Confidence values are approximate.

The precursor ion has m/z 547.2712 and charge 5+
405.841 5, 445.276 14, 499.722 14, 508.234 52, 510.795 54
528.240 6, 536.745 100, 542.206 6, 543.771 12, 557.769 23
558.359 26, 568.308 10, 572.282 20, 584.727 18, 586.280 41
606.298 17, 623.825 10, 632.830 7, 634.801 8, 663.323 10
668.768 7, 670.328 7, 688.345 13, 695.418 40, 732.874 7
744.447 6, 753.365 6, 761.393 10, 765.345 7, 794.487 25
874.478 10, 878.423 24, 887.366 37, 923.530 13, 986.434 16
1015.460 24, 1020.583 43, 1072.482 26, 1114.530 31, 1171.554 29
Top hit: KPQDHFFD(+57.02)VPAEEDPEVHLGQLK
Certainty: uncertain
Next best: K(+57.02)PQDHFFDVPAEEDPEVHLGQLK, outside chance; KPQDH(+57.02)FFDVPAEEDPEVHLGQLK, outside chance
Neutral mass: 2731.320 Da
Peak identities, assuming the first: 445.276 y4, 510.795 y9++, 536.745 b8++, 542.206 int(PAEED), 558.359 y5, 568.308 y10++, 586.280 b9++, 606.298 b5, 623.825 y11-H2O++, 632.830 y11++, 634.801 b10++, 670.328 b11++, 688.345 y12-H2O++, 695.418 y6, 732.874 y13++, 753.365 b6, 794.487 y7, 923.530 y8, 1020.583 y9, 1072.482 b8, 1171.554 b9

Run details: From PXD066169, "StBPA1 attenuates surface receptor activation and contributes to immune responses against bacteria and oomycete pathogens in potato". This one is from Solanum tuberosum. Sample details: material: recombinant protein (GST-StBPA) in vitro kinase reaction; treatment: MBP-StBAK1 kinase domain. The proteins underwent trypsin digestion. MS/MS acquired on Q Exactive.